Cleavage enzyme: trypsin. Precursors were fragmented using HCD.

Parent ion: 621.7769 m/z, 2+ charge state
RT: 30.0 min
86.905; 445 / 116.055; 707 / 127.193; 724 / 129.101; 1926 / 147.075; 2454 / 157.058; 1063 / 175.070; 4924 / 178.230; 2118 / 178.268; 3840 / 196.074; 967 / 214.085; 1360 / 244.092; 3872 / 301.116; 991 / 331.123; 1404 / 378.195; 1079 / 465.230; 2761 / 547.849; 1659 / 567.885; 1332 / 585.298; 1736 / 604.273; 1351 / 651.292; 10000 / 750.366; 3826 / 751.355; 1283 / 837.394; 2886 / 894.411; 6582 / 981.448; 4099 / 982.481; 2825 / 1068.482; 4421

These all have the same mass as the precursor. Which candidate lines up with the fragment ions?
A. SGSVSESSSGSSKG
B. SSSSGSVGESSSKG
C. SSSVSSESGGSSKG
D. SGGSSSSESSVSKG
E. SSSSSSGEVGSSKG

B = SSSSGSVGESSSKG. Matched b and y fragment ions: 1 for A, 9 for B, 4 for C, 0 for D and 5 for E.

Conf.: secure, 99%
Annotation: a2 147.075; b2-18 157.058; b2 175.070; b3-18 244.092; b4-18 331.123; y4 378.195; y5 465.230; y7 651.292; y8 750.366; y9 837.394; y10 894.411; y11 981.448; y12 1068.482